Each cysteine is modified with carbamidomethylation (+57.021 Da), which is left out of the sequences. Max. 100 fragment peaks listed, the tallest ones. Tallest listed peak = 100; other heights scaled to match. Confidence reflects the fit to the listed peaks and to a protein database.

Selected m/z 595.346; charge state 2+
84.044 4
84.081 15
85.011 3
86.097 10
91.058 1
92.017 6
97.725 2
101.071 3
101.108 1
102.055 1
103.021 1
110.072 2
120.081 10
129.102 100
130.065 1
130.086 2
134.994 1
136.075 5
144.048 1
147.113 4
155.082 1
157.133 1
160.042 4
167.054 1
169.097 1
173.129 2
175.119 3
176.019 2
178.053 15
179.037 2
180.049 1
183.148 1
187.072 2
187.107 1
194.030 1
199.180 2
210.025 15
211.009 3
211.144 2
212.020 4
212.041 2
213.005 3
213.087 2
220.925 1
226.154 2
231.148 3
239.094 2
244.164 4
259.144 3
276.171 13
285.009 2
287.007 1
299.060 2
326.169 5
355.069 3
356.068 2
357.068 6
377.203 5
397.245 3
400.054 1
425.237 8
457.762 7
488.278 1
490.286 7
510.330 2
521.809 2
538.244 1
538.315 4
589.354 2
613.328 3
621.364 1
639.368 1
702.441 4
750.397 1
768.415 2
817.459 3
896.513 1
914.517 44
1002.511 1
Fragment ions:
  84.044 imm. E-H2O
  84.081 imm. K-NH3
  86.097 imm. L/I
  101.108 imm. K
  102.055 imm. E
  120.081 imm. F
  129.102 y1-H2O
  130.086 y1-NH3
  147.113 y1
  259.144 b2-NH3
  276.171 b2
  326.169 internal-PDL
  377.203 y3
  425.237 internal-PDLV
  457.762 b8^2
  490.286 y4
  521.809 y9^2
  589.354 y5
  639.368 internal-PDLVIT
  702.441 y6
  817.459 y7
  896.513 b8-H2O
  914.517 b8
Suggested sequence: FKPDLVITEK (confident, 99%)
Mods: none
Elemental formula: C56H92N12O16
Explained intensity: 64%
Cleavages seen: 9 of 9
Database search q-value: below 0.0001
Measured neutral mass: 1188.677 Da

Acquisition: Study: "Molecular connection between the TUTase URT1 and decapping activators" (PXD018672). Material from Arabidopsis thaliana was analysed. Protease: trypsin.